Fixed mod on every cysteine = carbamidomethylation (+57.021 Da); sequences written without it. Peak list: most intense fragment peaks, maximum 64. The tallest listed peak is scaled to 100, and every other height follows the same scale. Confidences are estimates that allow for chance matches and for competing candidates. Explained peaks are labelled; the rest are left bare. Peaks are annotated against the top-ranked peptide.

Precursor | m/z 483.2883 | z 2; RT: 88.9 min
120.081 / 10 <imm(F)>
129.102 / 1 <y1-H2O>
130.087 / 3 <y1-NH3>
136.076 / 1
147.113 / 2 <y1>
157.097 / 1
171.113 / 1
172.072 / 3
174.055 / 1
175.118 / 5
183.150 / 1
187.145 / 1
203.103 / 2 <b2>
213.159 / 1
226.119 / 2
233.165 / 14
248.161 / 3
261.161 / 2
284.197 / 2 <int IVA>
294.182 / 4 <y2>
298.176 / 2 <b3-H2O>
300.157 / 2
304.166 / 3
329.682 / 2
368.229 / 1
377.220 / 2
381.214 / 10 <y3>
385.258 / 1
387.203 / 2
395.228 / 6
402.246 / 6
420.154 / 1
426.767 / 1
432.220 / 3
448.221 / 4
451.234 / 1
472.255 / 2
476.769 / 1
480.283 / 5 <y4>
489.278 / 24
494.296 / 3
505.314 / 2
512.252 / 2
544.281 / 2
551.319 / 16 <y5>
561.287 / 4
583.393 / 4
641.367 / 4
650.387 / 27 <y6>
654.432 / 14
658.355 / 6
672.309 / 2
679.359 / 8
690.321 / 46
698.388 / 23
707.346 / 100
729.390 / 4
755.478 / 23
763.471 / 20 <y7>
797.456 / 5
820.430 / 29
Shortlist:
* TTIVAVSFK (confidence 99%)
Elemental formula: C45H76N10O13; Calculated monoisotopic mass: 964.5593 Da; Mass error: +2.8 ppm; Matched intensity: 22%; Neutral mass: 964.562 Da; Termini: one end was not made by the enzyme

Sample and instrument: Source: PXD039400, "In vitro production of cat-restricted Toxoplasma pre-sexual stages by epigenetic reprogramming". Species in the dataset: Homo sapiens and Toxoplasma gondii RH. Recorded for this sample: strain: RH AP2XII-1 mAID / AP2XI-2 mAID; material: infected human foreskin fibroblast cells; genotype: AP2XII-1 and AP2XI-2 conditional double knockdown (auxin-inducible degron); treatment: indole-3-acetic acid (AP2 depletion); time: 48 h; medium: DMEM with 10% fetal bovine serum. The enzyme used for digestion was trypsin. Spectrometer: Q Exactive HF.